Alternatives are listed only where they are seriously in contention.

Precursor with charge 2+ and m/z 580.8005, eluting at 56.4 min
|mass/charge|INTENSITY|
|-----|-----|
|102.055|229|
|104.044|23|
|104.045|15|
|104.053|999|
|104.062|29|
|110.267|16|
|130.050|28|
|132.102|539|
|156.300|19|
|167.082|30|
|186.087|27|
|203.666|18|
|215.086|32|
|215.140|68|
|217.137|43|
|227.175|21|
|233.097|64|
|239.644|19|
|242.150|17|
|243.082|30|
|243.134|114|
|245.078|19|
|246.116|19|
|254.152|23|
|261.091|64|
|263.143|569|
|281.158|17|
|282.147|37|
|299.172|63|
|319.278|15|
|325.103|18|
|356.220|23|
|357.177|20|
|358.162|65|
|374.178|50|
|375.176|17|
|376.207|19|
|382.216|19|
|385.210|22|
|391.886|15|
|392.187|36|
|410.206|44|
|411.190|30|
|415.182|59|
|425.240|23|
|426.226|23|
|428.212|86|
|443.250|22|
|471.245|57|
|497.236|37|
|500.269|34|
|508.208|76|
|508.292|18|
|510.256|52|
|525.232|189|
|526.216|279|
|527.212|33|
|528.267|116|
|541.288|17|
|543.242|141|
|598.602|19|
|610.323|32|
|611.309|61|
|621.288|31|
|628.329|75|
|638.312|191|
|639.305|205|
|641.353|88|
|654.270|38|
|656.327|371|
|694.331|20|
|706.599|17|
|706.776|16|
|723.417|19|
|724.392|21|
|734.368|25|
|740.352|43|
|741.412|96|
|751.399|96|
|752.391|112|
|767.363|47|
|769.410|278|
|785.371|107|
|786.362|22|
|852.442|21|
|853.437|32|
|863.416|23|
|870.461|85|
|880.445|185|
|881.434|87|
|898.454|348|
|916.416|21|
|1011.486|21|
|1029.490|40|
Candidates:
  QGLEDLLEMI (favoured, 80%)
  QGIEDLLEMI (outside chance, 20%)
The I/L forms fit the peaks equally well.
Observed mass: 1159.586 Da
Interpreted peaks for the first candidate: [(102.055, "immonium E"), (104.053, "immonium M"), (132.102, "y1"), (186.087, "b2"), (215.140, "int LE-CO"), (227.175, "int LL"), (233.097, "int EM-CO"), (243.082, "int EM-H2O"), (243.134, "int LE"), (245.078, "int ED"), (261.091, "int EM"), (263.143, "y2"), (281.158, "b3-H2O"), (282.147, "b3-NH3"), (299.172, "b3"), (356.220, "int LLE"), (358.162, "int LED"), (374.178, "y3-H2O"), (392.187, "y3"), (410.206, "b4-H2O"), (411.190, "b4-NH3"), (415.182, "int GLED"), (428.212, "b4"), (471.245, "int LEDL"), (525.232, "b5-H2O"), (526.216, "b5-NH3"), (543.242, "b5"), (628.329, "a6"), (638.312, "b6-H2O"), (639.305, "b6-NH3"), (656.327, "b6"), (741.412, "a7"), (751.399, "b7-H2O"), (769.410, "b7"), (870.461, "a8"), (880.445, "b8-H2O"), (881.434, "b8-NH3"), (898.454, "b8"), (1011.486, "b9-H2O"), (1029.490, "b9")]

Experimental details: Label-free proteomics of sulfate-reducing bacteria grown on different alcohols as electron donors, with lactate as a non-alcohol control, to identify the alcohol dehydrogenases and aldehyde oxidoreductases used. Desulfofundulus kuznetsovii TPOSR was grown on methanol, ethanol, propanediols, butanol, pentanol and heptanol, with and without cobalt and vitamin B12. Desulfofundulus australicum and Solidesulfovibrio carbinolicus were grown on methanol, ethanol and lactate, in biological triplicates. Protein digestion was performed with trypsin. The measurements used Orbitrap Exploris 480 as the mass spectrometer and HCD for fragmentation.